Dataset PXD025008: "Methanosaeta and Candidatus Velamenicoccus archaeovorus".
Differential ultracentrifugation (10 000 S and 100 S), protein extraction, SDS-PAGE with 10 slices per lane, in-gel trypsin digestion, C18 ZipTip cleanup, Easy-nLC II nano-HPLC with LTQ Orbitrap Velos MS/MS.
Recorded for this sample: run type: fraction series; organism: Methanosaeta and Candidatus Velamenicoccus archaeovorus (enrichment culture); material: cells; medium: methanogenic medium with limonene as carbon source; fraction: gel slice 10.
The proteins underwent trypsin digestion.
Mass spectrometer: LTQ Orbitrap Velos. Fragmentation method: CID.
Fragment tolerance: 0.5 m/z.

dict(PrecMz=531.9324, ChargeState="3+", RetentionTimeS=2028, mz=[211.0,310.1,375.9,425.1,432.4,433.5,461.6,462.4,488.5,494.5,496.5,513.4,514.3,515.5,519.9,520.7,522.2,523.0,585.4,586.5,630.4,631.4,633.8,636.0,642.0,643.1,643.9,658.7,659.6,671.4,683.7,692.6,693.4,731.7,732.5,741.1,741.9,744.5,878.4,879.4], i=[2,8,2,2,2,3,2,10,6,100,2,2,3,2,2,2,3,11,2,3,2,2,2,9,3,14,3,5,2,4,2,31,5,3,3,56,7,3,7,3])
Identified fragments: 310.1 (y2), 462.4 (y8^2+), 519.9 (y9^2+), 585.4 (y10^2+), 636.0 (y11^2+), 692.6 (y12^2+), 741.1 (y13^2+), 494.5 (y13^3+), 671.4 (b6), 643.1 (b12^2+)
Match: IPLTMDGDKSPEYK (confidence 99%)
Modified residues: none; Monoisotopic mass: 1592.7756 Da; Intensity explained: 71%; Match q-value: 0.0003; Neutral mass: 1592.775 Da